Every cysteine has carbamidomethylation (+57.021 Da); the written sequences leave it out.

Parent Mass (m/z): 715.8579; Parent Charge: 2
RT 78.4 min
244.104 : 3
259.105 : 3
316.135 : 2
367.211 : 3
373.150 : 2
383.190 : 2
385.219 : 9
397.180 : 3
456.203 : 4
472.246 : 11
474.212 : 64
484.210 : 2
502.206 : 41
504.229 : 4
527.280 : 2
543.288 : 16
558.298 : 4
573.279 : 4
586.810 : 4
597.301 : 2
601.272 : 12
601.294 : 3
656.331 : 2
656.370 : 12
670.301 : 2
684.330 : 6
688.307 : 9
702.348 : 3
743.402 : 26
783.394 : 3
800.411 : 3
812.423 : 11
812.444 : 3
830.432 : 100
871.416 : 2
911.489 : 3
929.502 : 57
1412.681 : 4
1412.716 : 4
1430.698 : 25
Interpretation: (-17.03)-QFGWVSSLASHTK
Match confidence: 99%
Not ruled out: none found
Chemical formula: C66H95N17O19
Bonds covered: 9 of 12
Observed mass: 1429.701 Da
Order not shown by the fragments: Q1-F2, H11-K13
Identified fragments: 259.105: b2 | 316.135: b3 | 367.211: y3-H2O | 385.219: y3 | 397.180: internal-ASHT | 472.246: y4 | 474.212: a4 | 502.206: b4 | 543.288: y5 | 558.298: y10++ | 573.279: a5 | 586.810: y11++ | 601.272: b5 | 656.370: y6 | 670.301: b6-H2O | 688.307: b6 | 743.402: y7 | 812.423: y8-H2O | 830.432: y8 | 911.489: y9-H2O | 929.502: y9 | 1430.698: parent

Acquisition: The enzyme used for digestion was trypsin. Tandem mass spectra were obtained on timsTOF Pro.